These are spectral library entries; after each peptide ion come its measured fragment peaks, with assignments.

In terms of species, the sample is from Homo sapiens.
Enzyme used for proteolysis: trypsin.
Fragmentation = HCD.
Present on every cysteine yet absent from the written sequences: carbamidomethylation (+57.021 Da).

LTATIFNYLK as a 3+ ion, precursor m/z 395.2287
101.071 1
103.055 5
120.081 100 immonium F
129.102 9 y1-18
130.086 8 y1-17
136.076 12 immonium Y
142.123 3
143.118 2
145.097 6 internal TA-28
147.113 14 y1
155.081 1 internal TA-18
169.061 4
169.133 2
173.092 7 internal TA
187.144 9 a2
193.624 4
194.423 1
197.128 9 b2-18
199.181 4
215.139 15 b2
217.097 2
227.176 2
227.655 2
233.092 2
236.660 1
242.186 2 y2-18
245.092 2
249.160 4
250.119 10 internal NY-28
254.150 31
256.129 9 internal TAT-18
260.197 13 y2
261.087 2
262.118 12 internal FN
268.165 13 b3-18
273.156 1
274.140 4 internal TAT
278.114 7 internal NY
282.145 15
286.176 2 b3
324.192 1
334.176 1 y5-17^2
341.218 4
342.202 3
343.197 1
351.203 3
359.229 2 a4
367.235 1
369.213 20 b4-18
380.160 4
387.223 8 b4
391.197 5 internal NYL
423.260 9 y3
425.182 6 internal FNY
454.302 2
464.287 2
472.314 1
482.297 3 b5-18
493.245 3
520.277 7 y4-17
537.303 16 y4
627.361 1
667.345 4 y5-17
684.371 12 y5
Est. probability: 0.99

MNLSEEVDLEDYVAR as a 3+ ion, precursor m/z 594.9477
110.072 10
120.081 24
129.103 20
136.076 43 immonium Y
147.113 11
158.093 7 y1-17
175.120 25 y1
183.114 6 internal LS-18
186.088 7
201.124 24 internal LS
207.114 7
215.104 8 internal VD
215.139 9 internal LE-28
217.082 7 internal SE
228.134 5 internal NL
229.119 7 internal EV
235.145 5
239.095 6
240.098 8
243.134 9 internal LE
246.092 26 b2
246.157 23 y2
251.103 6 internal DY-28
251.151 6
279.099 5 internal DY
280.016 5
284.010 11
299.062 6
345.225 26 y3
346.126 11 internal SEE
355.071 22
356.072 24
357.070 14
358.163 8 internal EEV
359.175 14 b3
378.167 5 internal DYV
428.195 5 b4-18
428.253 8
446.208 8 b4
454.977 11
485.274 6
508.290 60 y4
557.237 7 b5-18
572.306 9
575.246 7 b5
623.317 100 y5
669.254 5
673.314 5
683.345 6
686.280 7 b6-18
687.268 11 b6-17
704.294 21 b6
734.351 14 y6-18
752.360 81 y6
762.457 5
768.443 5
786.339 7 b7-17
803.358 7 b7
829.412 12
842.379 6
865.446 27 y7
901.366 5 b8-17
918.388 18 b8
980.470 31 y8
Est. probability: 0.99

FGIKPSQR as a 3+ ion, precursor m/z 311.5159
103.055 7
110.072 1
120.081 100 immonium F
121.032 1
129.103 58
131.050 1
134.994 1
143.118 11 internal GI-28
153.004 9
155.000 3
165.004 1
171.113 2 internal GI
175.119 5 y1
177.102 2 a2
198.062 1
205.098 2 b2
210.228 2
210.241 3
242.186 2 internal IK
244.135 2 y4^2
258.156 1
281.144 2
281.627 1
299.669 5 y5-17^2
306.682 2 b6-18^2
308.182 14 y5^2
384.723 1 y7-17^2
390.209 4 y3
393.235 23 y7^2
441.332 2
443.339 1
469.252 2 y4-18
470.235 2 y4-17
487.263 71 y4
524.247 1
615.358 11 y5
Est. probability: 0.99

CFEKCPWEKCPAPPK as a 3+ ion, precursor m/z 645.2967
102.055 7 immonium E
123.080 11
129.102 69 y1-18
130.065 7
130.086 8 y1-17
133.043 18 a1
136.075 7
147.112 8 y1
159.091 7 immonium W
161.037 5
165.054 5
165.076 7
169.084 6
173.128 5
176.020 19
178.053 54
180.047 5
189.102 5
190.053 6
207.936 19
209.934 9
210.025 20
226.153 19 y2-18
240.134 10
244.166 39 y2
246.942 7
263.083 6
280.110 53 a2
290.967 6
293.955 6
295.954 10
307.969 7
308.105 8 b2
311.144 6
323.207 7 y3-18
339.142 7
341.154 5
341.218 100 y3
344.860 5
355.171 11
409.945 26
411.159 7
437.146 6 b3
438.642 6
508.540 7
509.305 6 y5
531.223 7
565.242 6 b4
605.303 5 y10^2
605.809 7 y10^2 13C
617.268 5
627.113 9
639.961 6
667.753 6
685.312 6 y11^2
713.287 9 b10^2
731.397 5
759.463 5
762.804 5
814.390 7
819.326 5
926.482 9 y8
1071.926 5
1265.486 6
Est. probability: 0.99

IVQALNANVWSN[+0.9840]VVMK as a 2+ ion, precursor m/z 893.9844
118.776 5
124.530 6
125.849 6
129.103 21 y1-18
130.087 12 y1-17
147.114 44 y1
177.924 8
182.094 11
182.758 7
185.165 62 a2
200.105 12 internal QA
213.160 25 b2
228.135 45 internal VQ
252.741 8
260.143 9 y2-18
278.154 70 y2
295.042 8
298.217 15
299.173 56 internal VQA
313.187 22 internal QAL
327.167 18
331.639 10
341.219 78 b3
367.237 12
377.223 62 y3
384.262 17 a4
404.213 12
412.258 53 b4
476.295 93 y4
481.240 22
535.016 12
591.316 54 y5
653.218 11
678.353 56 y6
694.352 15
725.391 14
864.427 100 y7
963.495 20 y8
1077.539 20 y9
1148.582 22 y10
1262.616 47 y11
1263.653 16
1317.398 15
1375.720 19 y12
Est. probability: 0.99